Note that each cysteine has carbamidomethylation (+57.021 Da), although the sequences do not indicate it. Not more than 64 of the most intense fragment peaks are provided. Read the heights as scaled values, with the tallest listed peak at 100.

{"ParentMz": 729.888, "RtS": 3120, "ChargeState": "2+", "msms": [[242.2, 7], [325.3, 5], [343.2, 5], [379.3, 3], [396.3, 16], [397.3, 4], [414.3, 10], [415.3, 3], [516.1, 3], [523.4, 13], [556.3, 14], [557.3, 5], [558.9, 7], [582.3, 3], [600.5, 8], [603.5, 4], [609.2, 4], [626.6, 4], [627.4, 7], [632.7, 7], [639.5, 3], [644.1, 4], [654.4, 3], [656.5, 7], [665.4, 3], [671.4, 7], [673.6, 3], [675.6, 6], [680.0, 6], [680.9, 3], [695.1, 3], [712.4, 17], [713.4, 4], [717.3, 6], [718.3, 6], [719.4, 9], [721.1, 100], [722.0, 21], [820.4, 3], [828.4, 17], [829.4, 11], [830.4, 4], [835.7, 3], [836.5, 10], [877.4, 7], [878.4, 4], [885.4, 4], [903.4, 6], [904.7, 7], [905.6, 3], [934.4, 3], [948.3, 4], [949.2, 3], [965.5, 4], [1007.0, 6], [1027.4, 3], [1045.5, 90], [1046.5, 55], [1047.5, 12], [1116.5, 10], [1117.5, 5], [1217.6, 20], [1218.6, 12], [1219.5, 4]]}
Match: LQTAPAGTYPNGIR (prob. 99%)
Modified residues: none | Calculated mass: 1457.7627 Da | Share of listed intensity explained: 67% | Cleavages seen: 7 of 13 | Precursor neutral mass: 1457.761 Da | Order not shown by the fragments: L1-Q2, P5-A6, P10-R14
Assignments:
  242.2 b2+
  325.3 b3-H2O+
  343.2 b3+
  396.3 b4-H2O+
  414.3 b4+
  415.3 b4+ isotope
  523.4 y10++
  556.3 y5+
  557.3 y5+ isotope
  558.9 y11++
  582.3 b6+
  712.4 a8+
  719.4 y6+
  721.1 precursor-H2O++
  820.4 y7+
  877.4 y8+
  878.4 y8+ isotope
  885.4 b9-H2O+
  903.4 b9+
  1027.4 y10-H2O+
  1045.5 y10+
  1046.5 y10+ isotope
  1116.5 y11+
  1117.5 y11+ isotope
  1217.6 y12+
  1218.6 y12+ isotope

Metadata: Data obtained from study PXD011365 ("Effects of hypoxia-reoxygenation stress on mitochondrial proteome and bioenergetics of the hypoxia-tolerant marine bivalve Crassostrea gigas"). Sample source (organism): Magallana gigas. Sample conditions: material: gill mitochondria; extract: phosphoprotein-enriched mitochondrial proteins. Digest: trypsin. Precursors were fragmented using CID. Low-resolution MS/MS; allow 0.5 m/z on fragment masses.